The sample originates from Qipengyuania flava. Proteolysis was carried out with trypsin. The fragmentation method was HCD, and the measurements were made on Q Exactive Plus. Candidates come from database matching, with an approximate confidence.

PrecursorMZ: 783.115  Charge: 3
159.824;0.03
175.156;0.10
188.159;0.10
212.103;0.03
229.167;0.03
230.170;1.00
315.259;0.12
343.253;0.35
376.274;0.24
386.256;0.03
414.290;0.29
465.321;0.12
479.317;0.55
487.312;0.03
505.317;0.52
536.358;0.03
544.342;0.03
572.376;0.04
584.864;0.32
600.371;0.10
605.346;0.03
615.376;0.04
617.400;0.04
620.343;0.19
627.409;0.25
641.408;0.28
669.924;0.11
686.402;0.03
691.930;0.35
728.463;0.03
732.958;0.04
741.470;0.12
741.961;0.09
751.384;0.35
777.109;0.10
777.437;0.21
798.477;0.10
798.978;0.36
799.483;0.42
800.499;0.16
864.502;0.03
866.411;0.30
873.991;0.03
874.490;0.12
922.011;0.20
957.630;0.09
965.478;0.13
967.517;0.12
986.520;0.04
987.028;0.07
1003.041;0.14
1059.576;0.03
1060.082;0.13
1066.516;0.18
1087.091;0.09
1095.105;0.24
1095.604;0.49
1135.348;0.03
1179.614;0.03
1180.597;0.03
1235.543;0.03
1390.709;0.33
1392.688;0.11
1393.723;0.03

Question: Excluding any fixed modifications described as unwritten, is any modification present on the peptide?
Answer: Yep: a TMT 6/10/11-plex tag on the N-terminus, a TMT 6/10/11-plex tag on K4 and a TMT 6/10/11-plex tag on K14.

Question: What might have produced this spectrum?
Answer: [TMT6plex]-LAWK[TMT6plex]PNLTVDMDEK[TMT6plex], 99%

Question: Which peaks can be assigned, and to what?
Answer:
- 212.103: PN internal
- 230.170: intact tag
- 315.259: a1
- 343.253: b1
- 376.274: y1
- 414.290: b2
- 479.317: b4^2
- 487.312: y2-18
- 505.317: y2
- 544.342: WK[TMT6plex] internal
- 572.376: a3
- 584.864: b6^2
- 600.371: b3
- 615.376: AWK[TMT6plex] internal
- 620.343: y3
- 641.408: b7^2
- 691.930: b8^2
- 732.958: b9-17^2
- 741.470: b9^2
- 751.384: y4
- 777.109: p-18^3
- 777.437: p-17^3
- 798.978: b10^2
- 799.483: b10^2 isotope
- 864.502: b11^2
- 866.411: y5
- 874.490: y11^2
- 922.011: b12^2
- 957.630: b4
- 965.478: y6
- 967.517: y12^2
- 986.520: b13^2
- 987.028: b13^2 isotope
- 1003.041: y13^2
- 1066.516: y7
- 1179.614: y8
- 1390.709: y10

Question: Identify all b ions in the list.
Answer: b1, b2, b3, b4, b6, b7, b8, b9, b10, b11, b12 and b13.